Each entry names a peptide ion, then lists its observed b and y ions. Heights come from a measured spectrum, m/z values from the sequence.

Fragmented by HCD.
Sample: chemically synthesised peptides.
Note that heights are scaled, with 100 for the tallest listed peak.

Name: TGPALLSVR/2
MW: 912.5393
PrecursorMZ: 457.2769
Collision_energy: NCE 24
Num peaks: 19
159.076 5 b2
175.119 1 y1
256.129 3 b3
274.187 1 y2
294.197 1 y5++
327.166 5 b4
329.716 1 y6++
361.219 9 y3
378.242 100 y7++
406.753 8 y8++
440.250 5 b5
474.303 22 y4
553.334 1 b6
587.388 17 y5
640.366 1 b7
658.425 9 y6
739.435 1 b8
755.477 8 y7
812.499 2 y8

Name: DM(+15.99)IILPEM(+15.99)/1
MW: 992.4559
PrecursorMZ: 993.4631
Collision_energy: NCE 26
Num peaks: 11
166.053 2 y1
263.070 5 b2
295.096 2 y2
376.154 16 b3
392.149 100 y3
489.238 34 b4
505.233 25 y4
602.322 15 b5
618.317 2 y5
699.375 1 b6
731.401 1 y6

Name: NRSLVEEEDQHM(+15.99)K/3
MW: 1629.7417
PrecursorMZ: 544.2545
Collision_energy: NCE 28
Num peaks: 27
147.113 5 y1
280.136 10 y4++
285.672 9 b5++
294.148 22 y2
337.650 15 y5++
350.193 14 b6++
358.183 2 b3
402.171 15 y6++
414.714 9 b7++
431.207 18 y3
466.693 17 y7++
471.267 92 b4
479.235 3 b8++
531.214 19 y8++
559.266 15 y4
570.336 100 b5
669.308 23 b11++
674.293 36 y5
699.378 70 b6
742.825 16 b12++
803.335 28 y6
828.421 38 b7
932.378 21 y7
957.464 11 b8
1061.420 16 y8
1072.491 22 b9
1200.549 11 b10

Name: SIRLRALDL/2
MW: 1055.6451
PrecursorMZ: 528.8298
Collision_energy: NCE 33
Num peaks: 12
132.102 7 y1
201.123 7 b2
247.129 14 y2
313.708 8 b5++
349.227 3 b6++
357.224 6 b3
405.769 6 b7++
428.772 4 y7++
463.283 100 b8++
485.314 2 y8++
587.351 4 y5
700.435 15 y6